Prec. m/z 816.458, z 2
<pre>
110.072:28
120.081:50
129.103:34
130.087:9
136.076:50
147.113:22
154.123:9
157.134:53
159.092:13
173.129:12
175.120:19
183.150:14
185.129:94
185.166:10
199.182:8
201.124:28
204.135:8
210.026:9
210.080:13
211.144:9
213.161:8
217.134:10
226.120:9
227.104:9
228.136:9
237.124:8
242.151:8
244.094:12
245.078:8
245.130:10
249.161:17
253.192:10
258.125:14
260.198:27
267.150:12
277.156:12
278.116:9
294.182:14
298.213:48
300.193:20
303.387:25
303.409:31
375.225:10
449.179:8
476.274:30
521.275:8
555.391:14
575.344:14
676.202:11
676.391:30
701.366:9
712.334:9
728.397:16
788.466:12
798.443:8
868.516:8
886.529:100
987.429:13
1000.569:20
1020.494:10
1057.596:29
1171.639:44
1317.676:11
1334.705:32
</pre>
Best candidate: ALLYNGNPITVTDLK (confidence 99%)
PTMs: none; Molecular formula: C74H122N18O23; Calculated monoisotopic mass: 1630.8930 Da; Cleavages seen: 12 of 14; Precursor neutral mass: 1630.901 Da; Specificity: one end was not made by the enzyme; Stretches of unproven order: A1-L2, P8-I9
What each peak is: 886.529 y_8; 185.129 b_2; 157.134 a_2; 136.076 imm Y; 298.213 b_3; 1171.639 y_11; 129.103 y_1-H2O; 1334.705 y_12; 676.391 y_6; 476.274 y_4; 1057.596 y_10; 201.124 internal TV; 260.198 y_2; 147.113 y_1; 1000.569 y_9; 249.161 internal LY-CO; 183.150 internal PI-CO; 575.344 y_5; 173.129 internal TV-CO; 277.156 internal LY; 1317.676 y_12-NH3; 375.225 y_3; 278.116 internal YN; 211.144 internal PI; 130.087 y_1-NH3; 868.516 y_8-H2O; 449.179 internal YNGN

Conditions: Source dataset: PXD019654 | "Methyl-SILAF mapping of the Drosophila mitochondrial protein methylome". The biological source of the sample is Drosophila melanogaster. The protease here was trypsin. Dissociation method: HCD.